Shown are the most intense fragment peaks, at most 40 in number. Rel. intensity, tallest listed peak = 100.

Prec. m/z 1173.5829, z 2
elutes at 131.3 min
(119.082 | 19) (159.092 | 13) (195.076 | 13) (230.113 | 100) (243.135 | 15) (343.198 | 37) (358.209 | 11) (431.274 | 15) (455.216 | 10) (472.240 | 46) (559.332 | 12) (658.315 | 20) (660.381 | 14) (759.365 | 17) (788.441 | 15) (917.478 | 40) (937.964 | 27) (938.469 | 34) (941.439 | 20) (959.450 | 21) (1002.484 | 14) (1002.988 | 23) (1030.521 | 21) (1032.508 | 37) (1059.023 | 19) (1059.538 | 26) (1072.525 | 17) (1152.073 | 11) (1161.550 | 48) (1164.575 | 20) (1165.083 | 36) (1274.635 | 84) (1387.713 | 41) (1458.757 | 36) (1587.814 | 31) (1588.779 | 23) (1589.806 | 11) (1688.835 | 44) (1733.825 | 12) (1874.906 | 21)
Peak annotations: y3 = 431.274, y4 = 559.332, y5 = 660.381, y6 = 788.441, y7 = 917.478, y8 = 1032.508, y9 = 1161.550, y10 = 1274.635, y11 = 1387.713, y12 = 1458.757, y13 = 1587.814, y14 = 1688.835, y15 = 1874.906, y15(2+) = 937.964, y16(2+) = 1002.484, y17(2+) = 1059.023, b2 = 230.113, b3 = 343.198, b4 = 472.240, b5 = 658.315, b6 = 759.365, b8 = 959.450, b9 = 1072.525, b4-NH3 = 455.216, b8-H2O = 941.439, parent-H2O(2+) = 1164.575, parent-NH3(2+) = 1165.083, internal-LE = 243.135, immonium W = 159.092, y15(2+) M+1 = 938.469, y16(2+) M+1 = 1002.988
Peptide call: TQLEWTEAILEDEQTQRQK (0.99)
PTMs: none
Monoisotopic mass: 2345.1499 Da
Precursor mass error: +0.6 ppm
Source protein: Ribosome-binding protein 1 (RRBP1, Q9P2E9)
Residues: 1292-1310
Taxon: Homo sapiens
Measured neutral mass: 2345.151 Da

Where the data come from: Taxonomy: Homo sapiens. Protein digestion was performed with trypsin. Fragmentation type: HCD.